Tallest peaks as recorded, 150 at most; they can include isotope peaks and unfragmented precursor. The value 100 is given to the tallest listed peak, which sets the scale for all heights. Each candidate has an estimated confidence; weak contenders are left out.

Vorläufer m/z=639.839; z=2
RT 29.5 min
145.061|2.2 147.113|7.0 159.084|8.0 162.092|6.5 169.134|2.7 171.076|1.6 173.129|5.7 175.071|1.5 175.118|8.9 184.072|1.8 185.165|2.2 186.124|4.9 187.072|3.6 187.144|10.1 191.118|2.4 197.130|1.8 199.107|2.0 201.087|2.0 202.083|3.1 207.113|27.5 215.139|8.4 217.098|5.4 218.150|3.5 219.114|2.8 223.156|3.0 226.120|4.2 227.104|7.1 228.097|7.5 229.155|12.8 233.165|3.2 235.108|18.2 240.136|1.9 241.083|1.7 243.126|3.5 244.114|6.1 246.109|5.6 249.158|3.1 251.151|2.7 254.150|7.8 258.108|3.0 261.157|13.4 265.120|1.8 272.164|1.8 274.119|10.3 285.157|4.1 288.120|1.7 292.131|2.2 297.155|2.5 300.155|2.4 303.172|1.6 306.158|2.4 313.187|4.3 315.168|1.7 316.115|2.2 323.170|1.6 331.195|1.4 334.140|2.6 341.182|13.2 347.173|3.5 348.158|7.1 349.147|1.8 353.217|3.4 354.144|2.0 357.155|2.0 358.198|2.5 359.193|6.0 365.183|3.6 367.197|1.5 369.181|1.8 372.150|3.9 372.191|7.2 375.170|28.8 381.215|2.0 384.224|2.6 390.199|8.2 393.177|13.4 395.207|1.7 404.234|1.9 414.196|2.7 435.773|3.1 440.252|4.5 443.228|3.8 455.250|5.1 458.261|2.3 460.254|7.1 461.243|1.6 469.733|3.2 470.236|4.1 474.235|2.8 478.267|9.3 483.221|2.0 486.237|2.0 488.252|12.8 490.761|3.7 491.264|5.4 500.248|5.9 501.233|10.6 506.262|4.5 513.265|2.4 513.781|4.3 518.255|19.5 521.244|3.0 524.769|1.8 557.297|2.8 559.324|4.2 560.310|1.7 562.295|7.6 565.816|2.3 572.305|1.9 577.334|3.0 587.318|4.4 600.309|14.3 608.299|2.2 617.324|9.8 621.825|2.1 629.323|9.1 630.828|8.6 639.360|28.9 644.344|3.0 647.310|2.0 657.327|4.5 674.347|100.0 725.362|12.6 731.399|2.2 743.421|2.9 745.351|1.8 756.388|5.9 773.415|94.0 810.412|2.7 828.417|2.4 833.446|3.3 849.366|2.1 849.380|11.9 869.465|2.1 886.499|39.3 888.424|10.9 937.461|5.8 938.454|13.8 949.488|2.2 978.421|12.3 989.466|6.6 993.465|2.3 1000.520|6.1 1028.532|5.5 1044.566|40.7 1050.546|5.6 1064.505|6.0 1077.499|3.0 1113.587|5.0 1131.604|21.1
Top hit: FSGTIVGVQENK (high, 99%)
Share of listed intensity explained: 58% | Observed mass: 1277.663 Da
Peak identities: y6 (674.347), y7 (773.415), y10 (1044.566), y8 (886.499), b4-H2O (375.170), a2 (207.113), y11 (1131.604), y4 (518.255), b2 (235.108), b4 (393.177), y2 (261.157), b5-H2O (488.252), y4-NH3 (501.233), b3-H2O (274.119), internal TI-CO (187.144), y5 (617.324), a5 (478.267), precursor-H2O 2+ (630.828), internal TI (215.139), y3 (390.199), internal SGT-H2O (228.097), y3-H2O (372.191), y1 (147.113), b10-H2O (1000.520), internal SGTI (359.193), y7-NH3 (756.388), y4-H2O (500.248), internal SGT (246.109), b2-H2O (217.098), y11-H2O (1113.587), b5 (506.262), y6-NH3 (657.327), b6-H2O (587.318), y10-H2O 2+ (513.781), internal GVQ (285.157), internal QEN (372.150), a4 (365.183), b7-H2O (644.344), internal QE (258.108), y11-H2O 2+ (557.297), internal GVQE (414.196), internal VGVQ (384.224), internal SG (145.061), b3 (292.131), y8-NH3 (869.465), internal TI-H2O (197.130)

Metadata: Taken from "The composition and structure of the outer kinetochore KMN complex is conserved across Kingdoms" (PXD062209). The sample material stems from Arabidopsis thaliana. Recorded for this sample: material: cell suspension culture; extract: GSrhino affinity purification, on-bead digest. Proteins were cut into peptides with trypsin. Instrument = Q Exactive.